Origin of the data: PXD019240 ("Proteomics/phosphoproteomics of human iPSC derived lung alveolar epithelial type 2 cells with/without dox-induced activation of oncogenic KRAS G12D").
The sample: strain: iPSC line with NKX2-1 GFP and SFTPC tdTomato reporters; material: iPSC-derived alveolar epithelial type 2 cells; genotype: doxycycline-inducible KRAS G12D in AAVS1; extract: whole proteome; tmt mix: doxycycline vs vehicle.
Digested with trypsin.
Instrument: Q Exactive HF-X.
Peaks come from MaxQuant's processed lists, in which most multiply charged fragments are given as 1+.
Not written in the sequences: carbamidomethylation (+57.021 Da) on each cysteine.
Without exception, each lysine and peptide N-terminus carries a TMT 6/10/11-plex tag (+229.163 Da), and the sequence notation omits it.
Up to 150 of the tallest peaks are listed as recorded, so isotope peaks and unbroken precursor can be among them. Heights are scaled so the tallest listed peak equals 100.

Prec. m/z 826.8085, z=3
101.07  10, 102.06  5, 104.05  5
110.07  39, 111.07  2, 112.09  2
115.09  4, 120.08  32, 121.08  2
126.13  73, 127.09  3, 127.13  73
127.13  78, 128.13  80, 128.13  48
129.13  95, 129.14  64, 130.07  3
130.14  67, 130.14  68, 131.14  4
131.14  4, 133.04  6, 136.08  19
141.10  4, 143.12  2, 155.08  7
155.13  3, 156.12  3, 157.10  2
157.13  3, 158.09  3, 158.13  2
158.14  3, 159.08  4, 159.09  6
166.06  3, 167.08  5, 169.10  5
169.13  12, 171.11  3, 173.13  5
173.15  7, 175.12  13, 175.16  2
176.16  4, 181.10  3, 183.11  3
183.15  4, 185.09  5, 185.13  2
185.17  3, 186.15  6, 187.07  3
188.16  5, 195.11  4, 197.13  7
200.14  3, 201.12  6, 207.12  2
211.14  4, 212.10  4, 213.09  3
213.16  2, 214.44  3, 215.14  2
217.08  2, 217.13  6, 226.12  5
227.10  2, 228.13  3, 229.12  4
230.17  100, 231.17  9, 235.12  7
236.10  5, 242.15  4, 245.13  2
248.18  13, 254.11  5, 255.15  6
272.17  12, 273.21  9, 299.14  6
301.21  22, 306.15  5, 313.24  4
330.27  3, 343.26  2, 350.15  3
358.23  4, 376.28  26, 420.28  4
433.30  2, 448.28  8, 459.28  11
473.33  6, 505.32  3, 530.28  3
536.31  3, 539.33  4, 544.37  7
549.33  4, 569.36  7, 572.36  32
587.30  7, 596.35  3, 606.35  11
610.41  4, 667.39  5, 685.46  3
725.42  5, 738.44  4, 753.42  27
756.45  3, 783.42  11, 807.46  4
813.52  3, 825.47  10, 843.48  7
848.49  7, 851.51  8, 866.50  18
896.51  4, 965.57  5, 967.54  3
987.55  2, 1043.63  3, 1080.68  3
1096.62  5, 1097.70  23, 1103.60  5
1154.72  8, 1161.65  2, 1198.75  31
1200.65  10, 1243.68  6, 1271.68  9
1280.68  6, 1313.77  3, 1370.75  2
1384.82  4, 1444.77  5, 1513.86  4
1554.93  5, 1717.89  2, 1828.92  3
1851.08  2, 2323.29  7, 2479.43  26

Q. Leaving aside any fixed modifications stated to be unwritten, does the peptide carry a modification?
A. Modifications to report: none.

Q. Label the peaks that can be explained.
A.
376.28,y1 +K
1097.70,y8
1198.75,y9 +T
1313.77,y10 +D
1384.82,y11 +A
1513.86,y12 +E
301.21,b1 +A
448.28,b2 +F
549.33,b3 +T
606.35,b4 +G
753.42,b5 +F
866.50,b6 +I
965.57,b7 +V
1280.68,b10 +EAD
685.46,y4-NH3
813.52,y5-NH3
1080.68,y8-NH3
848.49,b6-H2O
273.21,a1
420.28,a2
725.42,a5
306.15,FTG internal
101.07,imm(Q)
102.06,imm(E)
112.09,imm(R-NH3)
120.08,imm(F)
230.17,cleaved tag
126.13,reporter
127.13,reporter
127.13,reporter
128.13,reporter
128.13,reporter
129.13,reporter
129.14,reporter
130.14,reporter
130.14,reporter
131.14,reporter
131.14,reporter
121.08,imm(F) 13C
231.17,cleaved tag 13C

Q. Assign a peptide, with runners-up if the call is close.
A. AFTGFIVEADTPGIQIGRK
Conf.: 0.99

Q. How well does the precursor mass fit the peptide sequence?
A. Compared with the calculated m/z (826.8089), the error amounts to -0.5 ppm.

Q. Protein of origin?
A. Medium-chain specific acyl-CoA dehydrogenase, mitochondrial (ACADM, P11310), residues 218 to 236.